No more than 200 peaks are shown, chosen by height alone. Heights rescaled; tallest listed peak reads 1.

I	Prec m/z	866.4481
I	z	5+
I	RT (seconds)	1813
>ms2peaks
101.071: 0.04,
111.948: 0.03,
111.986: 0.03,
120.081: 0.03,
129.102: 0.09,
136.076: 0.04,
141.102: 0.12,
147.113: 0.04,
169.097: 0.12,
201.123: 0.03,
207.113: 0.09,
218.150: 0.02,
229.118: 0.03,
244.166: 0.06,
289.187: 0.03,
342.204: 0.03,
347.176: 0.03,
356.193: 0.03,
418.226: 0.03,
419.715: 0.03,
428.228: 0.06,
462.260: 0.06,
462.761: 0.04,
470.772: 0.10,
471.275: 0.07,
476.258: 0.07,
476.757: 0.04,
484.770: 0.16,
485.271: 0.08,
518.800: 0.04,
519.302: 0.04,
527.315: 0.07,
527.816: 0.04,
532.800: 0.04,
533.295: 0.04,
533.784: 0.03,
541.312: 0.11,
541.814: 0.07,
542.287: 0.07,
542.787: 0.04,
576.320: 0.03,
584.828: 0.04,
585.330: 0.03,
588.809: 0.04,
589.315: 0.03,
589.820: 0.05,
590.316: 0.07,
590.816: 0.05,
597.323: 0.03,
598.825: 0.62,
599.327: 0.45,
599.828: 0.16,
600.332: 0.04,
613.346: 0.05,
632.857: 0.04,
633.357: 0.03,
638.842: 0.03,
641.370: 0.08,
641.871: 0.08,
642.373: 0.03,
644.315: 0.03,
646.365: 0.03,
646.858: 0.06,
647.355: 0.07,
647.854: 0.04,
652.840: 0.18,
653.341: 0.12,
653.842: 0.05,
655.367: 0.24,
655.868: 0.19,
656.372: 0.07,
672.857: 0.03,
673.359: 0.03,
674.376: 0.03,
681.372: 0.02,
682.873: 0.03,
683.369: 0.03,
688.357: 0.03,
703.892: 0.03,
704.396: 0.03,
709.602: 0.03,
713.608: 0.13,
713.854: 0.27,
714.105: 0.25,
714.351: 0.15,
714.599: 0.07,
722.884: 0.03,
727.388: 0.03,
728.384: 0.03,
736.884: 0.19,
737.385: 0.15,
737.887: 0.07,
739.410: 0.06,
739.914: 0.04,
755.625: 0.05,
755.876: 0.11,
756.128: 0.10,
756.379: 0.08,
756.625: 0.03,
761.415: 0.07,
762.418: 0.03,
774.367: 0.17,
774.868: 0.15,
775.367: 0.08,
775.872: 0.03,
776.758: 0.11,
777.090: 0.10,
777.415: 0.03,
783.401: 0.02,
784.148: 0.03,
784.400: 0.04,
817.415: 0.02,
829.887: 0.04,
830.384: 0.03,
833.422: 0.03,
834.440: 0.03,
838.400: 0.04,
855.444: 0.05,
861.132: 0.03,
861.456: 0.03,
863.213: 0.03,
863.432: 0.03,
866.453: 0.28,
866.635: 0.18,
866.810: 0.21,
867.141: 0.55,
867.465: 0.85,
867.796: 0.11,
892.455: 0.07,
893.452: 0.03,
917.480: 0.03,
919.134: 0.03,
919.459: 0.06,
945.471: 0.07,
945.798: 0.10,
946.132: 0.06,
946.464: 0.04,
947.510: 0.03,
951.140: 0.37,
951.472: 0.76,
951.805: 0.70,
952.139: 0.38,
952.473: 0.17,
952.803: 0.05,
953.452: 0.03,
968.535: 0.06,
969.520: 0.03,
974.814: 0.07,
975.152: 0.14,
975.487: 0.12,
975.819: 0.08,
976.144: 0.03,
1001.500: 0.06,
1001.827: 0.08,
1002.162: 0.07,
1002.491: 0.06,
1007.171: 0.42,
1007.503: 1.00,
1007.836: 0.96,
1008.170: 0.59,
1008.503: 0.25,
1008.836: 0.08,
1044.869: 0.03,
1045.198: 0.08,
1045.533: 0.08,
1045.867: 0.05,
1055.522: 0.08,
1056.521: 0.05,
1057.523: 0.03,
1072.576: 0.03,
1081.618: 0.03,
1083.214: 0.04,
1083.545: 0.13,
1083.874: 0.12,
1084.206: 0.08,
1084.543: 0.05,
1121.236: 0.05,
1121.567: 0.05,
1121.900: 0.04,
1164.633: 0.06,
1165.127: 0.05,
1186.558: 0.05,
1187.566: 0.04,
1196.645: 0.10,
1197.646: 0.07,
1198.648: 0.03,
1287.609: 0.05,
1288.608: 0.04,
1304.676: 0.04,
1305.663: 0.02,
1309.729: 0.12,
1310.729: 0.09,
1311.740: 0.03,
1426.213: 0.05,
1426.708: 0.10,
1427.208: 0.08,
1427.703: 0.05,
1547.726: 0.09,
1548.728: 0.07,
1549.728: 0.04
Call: SFKHLNQLLDLPAPGGTHRIEVTQQPYTMYMSQKEAAK
P(correct): 99%
Molecular formula: C192H303N53O57S2
Theoretical neutral mass: 4327.1882 Da
Mass error: +3.7 ppm
Source protein: Trypsin-like protein serine protease typically periplasmic contain C-terminal PDZ domain-like protein (Amuc_0670, B2UPX2)
Location: 473-510
Protein's organism: Akkermansia muciniphila
Precursor neutral mass: 4327.204 Da
Peak labels: imm Q at 101.071, imm F at 120.081, y1-18 at 129.102, imm Y at 136.076, int. PA-28 at 141.102, y1 at 147.113, int. PA at 169.097, y2-17 at 201.123, a2 at 207.113, y2 at 218.150, int. LD at 229.118, y3 at 289.187, int. LLD at 342.204, int. LNQ at 356.193, y4 at 418.226, b7-17^2 at 419.715, b7^2 at 428.228, b8-17^2 at 476.258, b8-17^2+i at 476.757, b8^2 at 484.770, b8^2+i at 485.271, b9-17^2 at 532.800, b9^2 at 541.312, b9^2+i at 541.814, b10-18^2 at 589.820, b10-17^2 at 590.316, b10-17^2+i at 590.816, b17^3 at 597.323, b10^2 at 598.825, b10^2+i at 599.327, b10^2+2i at 599.828, b10^2+3i at 600.332, b5 at 613.346, y11^2 at 644.315, b11-18^2 at 646.365, b11-17^2 at 646.858, b11-17^2+i at 647.355, b11-17^2+2i at 647.854, b11^2 at 655.367, b11^2+i at 655.868, b11^2+2i at 656.372, y6 at 674.376, b12^2 at 703.892, b12^2+i at 704.396, b6 at 727.388, b13^2 at 739.410, b13^2+i at 739.914, y7 at 761.415, y7+i at 762.418, y13^2 at 774.367, y13^2+i at 774.868, y13^2+2i at 775.367, y13^2+3i at 775.872, y14-17^2 at 829.887, y14-17^2+i at 830.384, y14^2 at 838.400, b7 at 855.444, y8 at 892.455, y8+i at 893.452, y25^3 at 951.140, y25^3+i at 951.472, y25^3+2i at 951.805, y25^3+3i at 952.139, b8 at 968.535, y26^3 at 974.814, y26^3+i at 975.152, y26^3+2i at 975.487, y26^3+3i at 975.819, y27^3 at 1007.171, y27^3+i at 1007.503, y27^3+2i at 1007.836, y27^3+3i at 1008.170, y28^3 at 1044.869, y28^3+i at 1045.198, y28^3+2i at 1045.533, y28^3+3i at 1045.867, y9 at 1055.522, y9+i at 1056.521, y9+2i at 1057.523, b9 at 1081.618, y29^3 at 1083.214, y29^3+i at 1083.545, y29^3+2i at 1083.874, y29^3+3i at 1084.206, y10 at 1186.558, y10+i at 1187.566, b10 at 1196.645, b10+i at 1197.646, b10+2i at 1198.648, y11 at 1287.609, y11+i at 1288.608, b11 at 1309.729, b11+i at 1310.729, b11+2i at 1311.740, y25^2 at 1426.213, y25^2+i at 1426.708, y25^2+2i at 1427.208, y25^2+3i at 1427.703, y13 at 1547.726, y13+i at 1548.728, y13+2i at 1549.728

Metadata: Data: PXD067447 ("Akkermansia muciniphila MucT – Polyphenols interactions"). Taxon: Akkermansia muciniphila ATCC BAA-835. Experimental condition: strain: MucT (ATCC BAA-835); material: cells; medium: basal medium; treatment: vehicle control; time: 21 h. enzyme=trypsin. MS/MS on Orbitrap Exploris 480, fragmentation by HCD.